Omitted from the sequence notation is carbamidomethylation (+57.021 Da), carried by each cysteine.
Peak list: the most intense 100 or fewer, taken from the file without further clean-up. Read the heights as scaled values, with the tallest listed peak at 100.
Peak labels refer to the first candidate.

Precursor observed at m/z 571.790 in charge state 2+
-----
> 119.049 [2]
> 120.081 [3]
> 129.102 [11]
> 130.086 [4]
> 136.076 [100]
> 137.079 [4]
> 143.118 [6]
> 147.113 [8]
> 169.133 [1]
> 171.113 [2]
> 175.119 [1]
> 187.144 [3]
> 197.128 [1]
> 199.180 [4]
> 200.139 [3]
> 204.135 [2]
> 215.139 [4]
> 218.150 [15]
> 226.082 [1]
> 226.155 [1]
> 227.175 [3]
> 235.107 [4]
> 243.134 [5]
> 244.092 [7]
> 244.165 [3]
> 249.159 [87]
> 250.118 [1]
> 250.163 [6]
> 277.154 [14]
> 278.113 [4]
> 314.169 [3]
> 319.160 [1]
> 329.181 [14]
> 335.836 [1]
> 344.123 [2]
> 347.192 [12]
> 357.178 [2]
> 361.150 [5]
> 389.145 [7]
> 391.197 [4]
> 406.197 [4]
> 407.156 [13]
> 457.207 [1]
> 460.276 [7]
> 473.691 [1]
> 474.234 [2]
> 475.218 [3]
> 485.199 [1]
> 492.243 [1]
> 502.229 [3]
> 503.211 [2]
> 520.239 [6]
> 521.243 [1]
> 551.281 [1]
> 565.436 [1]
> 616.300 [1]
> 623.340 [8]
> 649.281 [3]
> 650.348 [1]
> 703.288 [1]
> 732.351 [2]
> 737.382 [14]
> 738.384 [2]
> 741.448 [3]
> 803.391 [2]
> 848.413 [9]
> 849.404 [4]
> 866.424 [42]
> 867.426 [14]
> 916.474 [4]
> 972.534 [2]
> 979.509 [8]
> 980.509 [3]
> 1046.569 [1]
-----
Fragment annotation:
  129.102 y1-H2O
  130.086 y1-NH3
  136.076 Imm-Y
  137.079 Imm-Y 13C
  147.113 y1
  200.139 y2-H2O
  215.139 int(IE-CO)
  218.150 y2
  226.082 int(EN-H2O)
  243.134 int(IE)
  244.092 int(EN)
  249.159 a2
  250.118 int(NY-CO)
  250.163 a2 13C
  277.154 b2
  278.113 int(NY)
  314.169 int(LEA)
  329.181 y3-H2O
  347.192 y3
  357.178 int(IEN)
  389.145 int(ENY-H2O)
  391.197 int(NYL)
  406.197 b3
  407.156 int(ENY)
  460.276 y4
  492.243 a4
  502.229 b4-H2O
  503.211 b4-NH3
  520.239 b4
  521.243 b4 13C
  623.340 y5
  737.382 y6
  738.384 y6 13C
  848.413 y7-H2O
  849.404 y7-NH3
  866.424 y7
  867.426 y7 13C
  979.509 y8
  980.509 y8 13C
Interpretation: YIENYLEAK - 99%
Modified residues: none; Elemental formula: C53H79N11O17; Intensity explained: 87%; Bonds covered: 8 of 8; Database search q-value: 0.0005; Order taken from the database: none

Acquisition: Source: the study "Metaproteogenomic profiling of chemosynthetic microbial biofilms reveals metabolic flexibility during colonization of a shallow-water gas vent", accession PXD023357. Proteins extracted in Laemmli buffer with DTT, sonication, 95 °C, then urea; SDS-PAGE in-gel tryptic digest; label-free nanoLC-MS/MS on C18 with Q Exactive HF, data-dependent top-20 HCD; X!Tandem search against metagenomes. The sample: organism: microbial mat metagenome (Epsilon- and Gammaproteobacteria); material: filamentous microbial biofilm; setting: shallow-water marine gas vent, about 3 m depth; extract: total protein, Laemmli buffer and urea, in-gel trypsin digest; method: label-free nanoLC-MS/MS, C18, Q Exactive HF, data-dependent acquisition. Protease for the digest: trypsin.